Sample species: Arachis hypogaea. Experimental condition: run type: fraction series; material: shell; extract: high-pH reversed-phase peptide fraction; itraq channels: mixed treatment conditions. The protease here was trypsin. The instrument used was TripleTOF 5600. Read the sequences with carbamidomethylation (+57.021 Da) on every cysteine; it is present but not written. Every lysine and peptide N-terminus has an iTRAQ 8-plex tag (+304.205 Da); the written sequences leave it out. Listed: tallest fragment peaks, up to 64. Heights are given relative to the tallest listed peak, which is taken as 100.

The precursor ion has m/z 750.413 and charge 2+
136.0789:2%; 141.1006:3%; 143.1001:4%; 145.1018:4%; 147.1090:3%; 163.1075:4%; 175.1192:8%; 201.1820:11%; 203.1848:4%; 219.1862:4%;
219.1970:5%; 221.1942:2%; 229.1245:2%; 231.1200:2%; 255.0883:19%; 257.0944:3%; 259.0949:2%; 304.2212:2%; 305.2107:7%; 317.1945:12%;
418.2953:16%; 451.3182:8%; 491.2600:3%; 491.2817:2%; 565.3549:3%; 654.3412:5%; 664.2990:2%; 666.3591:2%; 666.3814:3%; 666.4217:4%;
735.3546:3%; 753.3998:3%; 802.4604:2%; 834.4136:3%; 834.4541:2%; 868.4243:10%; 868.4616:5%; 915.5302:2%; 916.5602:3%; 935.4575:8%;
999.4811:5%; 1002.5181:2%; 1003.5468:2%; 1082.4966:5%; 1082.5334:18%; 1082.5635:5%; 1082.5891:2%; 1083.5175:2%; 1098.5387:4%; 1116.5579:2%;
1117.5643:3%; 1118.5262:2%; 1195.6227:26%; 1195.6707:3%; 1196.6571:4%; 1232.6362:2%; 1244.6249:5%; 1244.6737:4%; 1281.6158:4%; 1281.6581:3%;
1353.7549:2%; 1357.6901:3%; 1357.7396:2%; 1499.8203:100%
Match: LFTVATMDAAR [confident, 99%]
Molecular formula: C59[13C]7H110N17[15N]O19S | Intensity explained: 46% | Neutral mass: 1498.811 Da | Order not shown by the fragments: T6-D8
Peak assignments: y1 = 175.12, tag ion = 305.21, y3 = 317.19, b1 = 418.30, b2 = 565.35, y6 = 664.30, b3 = 666.42, y7 = 735.35, y8 = 834.41, y9 = 935.46, y10 = 1082.53, parent = 1499.82